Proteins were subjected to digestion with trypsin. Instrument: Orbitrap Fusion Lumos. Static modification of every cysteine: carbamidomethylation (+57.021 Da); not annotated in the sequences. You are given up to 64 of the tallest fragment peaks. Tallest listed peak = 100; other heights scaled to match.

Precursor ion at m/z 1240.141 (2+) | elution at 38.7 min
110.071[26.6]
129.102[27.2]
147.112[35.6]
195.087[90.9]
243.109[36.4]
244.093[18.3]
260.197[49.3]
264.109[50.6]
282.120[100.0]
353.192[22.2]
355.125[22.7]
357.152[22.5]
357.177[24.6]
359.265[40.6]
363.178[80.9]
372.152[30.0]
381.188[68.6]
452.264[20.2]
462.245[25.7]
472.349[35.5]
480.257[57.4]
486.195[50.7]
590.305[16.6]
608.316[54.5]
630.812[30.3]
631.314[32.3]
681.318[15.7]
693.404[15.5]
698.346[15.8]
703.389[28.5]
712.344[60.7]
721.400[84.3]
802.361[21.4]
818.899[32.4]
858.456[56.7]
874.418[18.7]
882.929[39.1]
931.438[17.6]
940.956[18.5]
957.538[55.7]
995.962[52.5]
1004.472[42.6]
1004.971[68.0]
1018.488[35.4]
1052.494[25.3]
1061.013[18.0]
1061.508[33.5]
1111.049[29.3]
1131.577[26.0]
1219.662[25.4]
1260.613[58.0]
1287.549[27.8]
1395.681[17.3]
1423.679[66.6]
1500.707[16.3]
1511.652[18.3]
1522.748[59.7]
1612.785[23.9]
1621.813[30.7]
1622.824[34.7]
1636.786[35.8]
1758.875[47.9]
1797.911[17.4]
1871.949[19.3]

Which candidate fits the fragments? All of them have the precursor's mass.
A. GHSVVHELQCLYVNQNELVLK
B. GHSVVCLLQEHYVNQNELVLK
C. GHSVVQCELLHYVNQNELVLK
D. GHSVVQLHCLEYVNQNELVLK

D, sequence GHSVVQLHCLEYVNQNELVLK.

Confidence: 99%
Peak assignments: 110.071 -> imm(H), 129.102 -> y1-H2O, 147.112 -> y1, 195.087 -> b2, 243.109 -> internal-NQ, 244.093 -> internal-NE, 260.197 -> y2, 264.109 -> b3-H2O, 282.120 -> b3, 353.192 -> a4, 357.152 -> internal-NQN, 357.177 -> internal-NEL, 359.265 -> y3, 363.178 -> b4-H2O, 372.152 -> internal-QNE, 381.188 -> b4, 452.264 -> a5, 462.245 -> b5-H2O, 472.349 -> y4, 480.257 -> b5, 486.195 -> internal-NQNE, 590.305 -> b6-H2O, 608.316 -> b6, 630.812 -> b11++, 631.314 -> b11++ iso1, 693.404 -> a7, 703.389 -> b7-H2O, 712.344 -> b12++, 721.400 -> b7, 818.899 -> b14++, 858.456 -> b8, 874.418 -> b15-NH3++, 882.929 -> b15++, 931.438 -> b16-NH3++, 957.538 -> y8, 995.962 -> b17-NH3++, 1004.472 -> b17++, 1004.971 -> b17++ iso1, 1018.488 -> b9, 1052.494 -> b18-NH3++, 1061.013 -> b18++, 1061.508 -> b18++ iso1, 1131.577 -> b10, 1219.662 -> y10, 1260.613 -> b11, 1395.681 -> a12, 1423.679 -> b12, 1522.748 -> b13, 1621.813 -> y13, 1622.824 -> y13 iso1, 1636.786 -> b14, 1758.875 -> y14